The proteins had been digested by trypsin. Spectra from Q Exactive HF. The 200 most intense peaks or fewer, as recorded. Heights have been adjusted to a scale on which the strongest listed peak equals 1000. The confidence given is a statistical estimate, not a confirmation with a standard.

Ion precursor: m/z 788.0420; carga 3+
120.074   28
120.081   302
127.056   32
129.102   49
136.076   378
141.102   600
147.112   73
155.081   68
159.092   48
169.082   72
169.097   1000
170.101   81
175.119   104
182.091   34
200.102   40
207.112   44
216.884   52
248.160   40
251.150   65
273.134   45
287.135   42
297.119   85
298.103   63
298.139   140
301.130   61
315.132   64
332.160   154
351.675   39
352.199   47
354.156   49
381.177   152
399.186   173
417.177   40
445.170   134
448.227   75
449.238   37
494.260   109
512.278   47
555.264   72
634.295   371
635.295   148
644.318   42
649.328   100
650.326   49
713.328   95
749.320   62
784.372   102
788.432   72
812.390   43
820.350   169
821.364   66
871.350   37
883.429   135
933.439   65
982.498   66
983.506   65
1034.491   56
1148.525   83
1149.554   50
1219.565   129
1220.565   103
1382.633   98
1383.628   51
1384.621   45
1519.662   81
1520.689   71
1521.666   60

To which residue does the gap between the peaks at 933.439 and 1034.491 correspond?
That is a gap of 101.052, so it matches threonine (T) (residue mass 101.048).

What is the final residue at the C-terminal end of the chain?
R, arginine.

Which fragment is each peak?
- Y immonium, 136.08
- a2, 141.10
- W immonium, 159.09
- b2, 169.10
- b2+i, 170.10
- y1, 175.12
- int IH, 251.15
- int HY-CO, 273.13
- int ANT, 287.14
- int PAE, 298.14
- int HY, 301.13
- b3, 332.16
- int TIH, 352.20
- int PAET, 399.19
- y3, 448.23
- y5, 634.30
- y5+i, 635.30
- int PAETIH, 649.33
- int PAETIH+i, 650.33
- y6, 749.32
- y7, 820.35
- y8, 933.44
- y9, 1034.49
- y10, 1148.53
- y11, 1219.57
- y11+i, 1220.57
- y12, 1382.63
- y12+i, 1383.63
- y12+2i, 1384.62

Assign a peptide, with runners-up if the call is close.
PAYPAETIHYANTLADGESWR
Confidence: 99%

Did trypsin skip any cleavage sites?
Zero.

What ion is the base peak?
Ion b2 is the peak at m/z 169.097: the first 2 residues (PA), charge 1+.